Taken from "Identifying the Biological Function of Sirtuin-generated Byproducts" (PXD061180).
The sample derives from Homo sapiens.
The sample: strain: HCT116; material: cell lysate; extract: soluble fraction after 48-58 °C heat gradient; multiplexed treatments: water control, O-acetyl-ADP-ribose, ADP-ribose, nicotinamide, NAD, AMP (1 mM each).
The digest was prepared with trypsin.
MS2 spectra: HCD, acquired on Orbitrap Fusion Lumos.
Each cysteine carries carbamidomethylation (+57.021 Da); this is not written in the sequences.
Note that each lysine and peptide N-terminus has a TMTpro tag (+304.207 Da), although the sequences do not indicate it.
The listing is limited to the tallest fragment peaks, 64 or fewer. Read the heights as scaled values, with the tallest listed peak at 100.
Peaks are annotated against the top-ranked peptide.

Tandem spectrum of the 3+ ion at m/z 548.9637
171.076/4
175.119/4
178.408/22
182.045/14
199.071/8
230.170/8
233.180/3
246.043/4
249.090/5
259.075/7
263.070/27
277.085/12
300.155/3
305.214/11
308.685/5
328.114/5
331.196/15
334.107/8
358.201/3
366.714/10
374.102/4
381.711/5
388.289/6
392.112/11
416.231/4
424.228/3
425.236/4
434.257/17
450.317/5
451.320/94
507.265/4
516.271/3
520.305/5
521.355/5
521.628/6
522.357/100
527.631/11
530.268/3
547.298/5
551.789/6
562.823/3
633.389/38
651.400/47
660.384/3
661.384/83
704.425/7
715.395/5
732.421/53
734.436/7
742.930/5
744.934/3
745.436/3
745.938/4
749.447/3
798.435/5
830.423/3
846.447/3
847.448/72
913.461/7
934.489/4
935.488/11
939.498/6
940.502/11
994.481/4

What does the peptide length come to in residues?
9 residues long.

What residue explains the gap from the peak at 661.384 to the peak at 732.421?
The spacing of 71.037 matches alanine (A), whose residue mass is 71.037.

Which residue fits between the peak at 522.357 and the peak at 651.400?
The gap equals 129.043 and corresponds to glutamate (E), which has a residue mass of 129.043.

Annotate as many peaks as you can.
| m/z | ion |
|---|---|
| 451.32 | y1 +K |
| 522.36 | y2 +A |
| 651.40 | y3 +E |
| 798.44 | y4 +M(+15.99) |
| 913.46 | y5 +D |
| 434.26 | b1 +E |
| 661.38 | b3 +NL |
| 732.42 | b4 +A |
| 847.45 | b5 +D |
| 994.48 | b6 +M(+15.99) |
| 734.44 | y4-64 |
| 715.40 | b4-17 |
| 830.42 | b5-17 |
| 520.31 | a2 |
| 633.39 | a3 |
| 704.43 | a4 |
| 527.63 | prec-64(3+) |
| 249.09 | int. M(+15.99)E-28 |
| 259.08 | int. M(+15.99)E-18 |
| 263.07 | int. DM(+15.99) |
| 277.09 | int. M(+15.99)E |
| 300.16 | int. LAD |
| 334.11 | int. ADM(+15.99) |
| 374.10 | int. DM(+15.99)E-18 |
| 392.11 | int. DM(+15.99)E |
| 305.21 | tag ion |

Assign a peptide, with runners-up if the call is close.
ENLADM(+15.99)EAK
Chance of being right: 0.99